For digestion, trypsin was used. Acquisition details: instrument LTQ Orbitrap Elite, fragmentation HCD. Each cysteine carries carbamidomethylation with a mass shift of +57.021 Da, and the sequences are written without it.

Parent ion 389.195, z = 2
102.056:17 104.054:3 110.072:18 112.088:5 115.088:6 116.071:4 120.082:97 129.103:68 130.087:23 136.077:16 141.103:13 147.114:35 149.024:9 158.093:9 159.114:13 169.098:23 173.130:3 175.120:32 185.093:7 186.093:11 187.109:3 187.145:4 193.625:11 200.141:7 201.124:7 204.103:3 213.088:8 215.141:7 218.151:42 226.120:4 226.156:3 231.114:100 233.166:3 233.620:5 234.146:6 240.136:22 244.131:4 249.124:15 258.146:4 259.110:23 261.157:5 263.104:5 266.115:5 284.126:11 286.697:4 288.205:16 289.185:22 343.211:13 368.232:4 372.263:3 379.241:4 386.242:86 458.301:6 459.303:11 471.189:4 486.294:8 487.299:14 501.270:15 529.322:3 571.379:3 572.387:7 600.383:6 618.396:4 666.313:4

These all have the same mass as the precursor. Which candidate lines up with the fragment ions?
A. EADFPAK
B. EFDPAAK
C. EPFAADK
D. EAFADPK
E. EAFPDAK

Best fit: B

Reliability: near certain, 99%
Labelled peaks: F immonium = 120.082 | y4 = 386.242 | y1-H2O = 129.103 | y2 = 218.151 | y1 = 147.114 | internal PA = 169.098 | y1-NH3 = 130.087 | b2-H2O = 259.110 | internal PAA = 240.136 | a1 = 102.056 | a2 = 249.124 | y5 = 501.270 | internal PA-CO = 141.103 | internal DPA = 284.126 | y4^2+ = 193.625 | internal DP = 213.088 | internal DP-CO = 185.093 | y2-H2O = 200.141 | y2-NH3 = 201.124 | internal FD = 263.104 | b4-H2O = 471.189 | y4-H2O = 368.232